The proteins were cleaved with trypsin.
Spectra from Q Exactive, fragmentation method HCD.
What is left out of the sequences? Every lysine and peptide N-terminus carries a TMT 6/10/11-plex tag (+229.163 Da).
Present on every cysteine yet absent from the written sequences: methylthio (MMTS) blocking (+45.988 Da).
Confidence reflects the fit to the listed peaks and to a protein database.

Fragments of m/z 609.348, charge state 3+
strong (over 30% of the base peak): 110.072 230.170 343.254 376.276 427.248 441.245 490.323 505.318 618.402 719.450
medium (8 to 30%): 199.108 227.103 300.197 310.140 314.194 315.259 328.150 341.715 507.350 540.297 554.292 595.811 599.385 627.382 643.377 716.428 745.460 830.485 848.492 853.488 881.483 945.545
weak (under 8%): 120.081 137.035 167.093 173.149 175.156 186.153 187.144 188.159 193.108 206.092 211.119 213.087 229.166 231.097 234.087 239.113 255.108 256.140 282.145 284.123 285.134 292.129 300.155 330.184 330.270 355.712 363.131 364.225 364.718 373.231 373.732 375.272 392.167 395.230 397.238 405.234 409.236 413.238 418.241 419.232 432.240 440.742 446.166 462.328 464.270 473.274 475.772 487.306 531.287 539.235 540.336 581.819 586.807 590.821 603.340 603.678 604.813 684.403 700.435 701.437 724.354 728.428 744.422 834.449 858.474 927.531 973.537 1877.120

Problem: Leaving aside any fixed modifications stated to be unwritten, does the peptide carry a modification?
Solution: Yes, it has oxidation on H5.

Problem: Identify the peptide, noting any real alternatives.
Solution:
#1 LFHTH[+15.9949]PETLEK (0.90)

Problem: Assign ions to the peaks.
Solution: 376.276 [y1 +K] | 505.318 [y2 +E] | 618.402 [y3 +L] | 719.450 [y4 +T] | 848.492 [y5 +E] | 945.545 [y6 +P] | 473.274 [y6++] | 343.254 [b1 +L] | 490.323 [b2 +F] | 627.382 [b3 +H] | 314.194 [b3++] | 728.428 [b4 +T] | 364.718 [b4++] | 881.483 [b5 +H[+15.9949]] | 441.245 [b5++] | 554.292 [b7++ +PE] | 604.813 [b8++ +T] | 487.306 [y2-H2O] | 701.437 [y4-H2O] | 830.485 [y5-H2O] | 927.531 [y6-H2O] | 464.270 [y6-H2O++] | 355.712 [b4-H2O++] | 432.240 [b5-H2O++] | 595.811 [b8-H2O++] | 315.259 [a1] | 462.328 [a2] | 599.385 [a3] | 700.435 [a4] | 853.488 [a5] | 603.340 [precursor-H2O+++] | 199.108 [PE-CO internal] | 211.119 [HT-CO internal] | 213.087 [ET-H2O internal] | 227.103 [PE internal] | 231.097 [ET internal] | 239.113 [HT internal] | 255.108 [TH[+15.9949] internal] | 285.134 [FH internal] | 310.140 [PET-H2O internal] | 328.150 [PET internal] | 392.167 [HTH[+15.9949] internal] | 539.235 [FHTH[+15.9949] internal] | 110.072 [immonium H] | 120.081 [immonium F] | 230.170 [whole tag] | 603.678 [precursor-H2O+++ iso1]

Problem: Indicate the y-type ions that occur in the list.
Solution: y1, y2, y3, y4, y5 and y6.

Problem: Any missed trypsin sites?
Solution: Missed cleavages: none.

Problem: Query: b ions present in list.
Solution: b1, b2, b3, b4, b5, b7 and b8.

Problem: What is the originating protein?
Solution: Myoglobin (MB, P02170), residues 33 to 43.